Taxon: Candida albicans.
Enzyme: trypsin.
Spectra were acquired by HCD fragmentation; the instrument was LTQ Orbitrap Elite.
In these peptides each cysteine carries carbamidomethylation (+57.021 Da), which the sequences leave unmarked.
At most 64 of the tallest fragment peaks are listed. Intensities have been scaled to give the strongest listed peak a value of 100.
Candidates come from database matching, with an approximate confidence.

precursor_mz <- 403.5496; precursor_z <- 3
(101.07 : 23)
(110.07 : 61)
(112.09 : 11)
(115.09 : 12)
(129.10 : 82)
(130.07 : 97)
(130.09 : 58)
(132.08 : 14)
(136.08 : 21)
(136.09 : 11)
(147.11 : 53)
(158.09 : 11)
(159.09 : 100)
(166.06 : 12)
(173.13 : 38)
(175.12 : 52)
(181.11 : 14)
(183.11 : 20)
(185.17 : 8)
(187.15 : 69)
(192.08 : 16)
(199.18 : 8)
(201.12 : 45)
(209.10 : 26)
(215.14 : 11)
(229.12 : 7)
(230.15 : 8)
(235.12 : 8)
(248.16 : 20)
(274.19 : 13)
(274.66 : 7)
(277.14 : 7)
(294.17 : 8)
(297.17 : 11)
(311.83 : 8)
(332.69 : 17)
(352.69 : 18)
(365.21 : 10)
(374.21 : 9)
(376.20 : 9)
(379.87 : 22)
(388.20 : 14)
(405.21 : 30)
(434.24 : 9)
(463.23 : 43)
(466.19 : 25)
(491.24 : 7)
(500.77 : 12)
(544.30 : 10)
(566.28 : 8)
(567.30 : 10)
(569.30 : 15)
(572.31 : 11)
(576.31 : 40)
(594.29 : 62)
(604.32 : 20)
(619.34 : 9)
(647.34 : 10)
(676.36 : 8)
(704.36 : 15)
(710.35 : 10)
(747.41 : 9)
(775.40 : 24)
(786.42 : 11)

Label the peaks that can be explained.
147.11 [y1 +K], 248.16 [y2 +T], 434.24 [y3 +W], 500.77 [y8++], 569.30 [y9++ +H], 379.87 [y9+++], 209.10 [b2 +AH], 365.21 [b3 +R], 647.34 [b6 +PNA], 775.40 [b7 +Q], 388.20 [b7++], 129.10 [y1-H2O], 130.09 [y1-NH3], 230.15 [y2-H2O], 544.30 [y4-H2O], 181.11 [a2], 619.34 [a6], 747.41 [a7], 101.07 [Q immonium], 110.07 [H immonium], 112.09 [R-NH3 immonium], 159.09 [W immonium]

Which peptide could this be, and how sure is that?
AHRPNAQWTK (firm, 99%)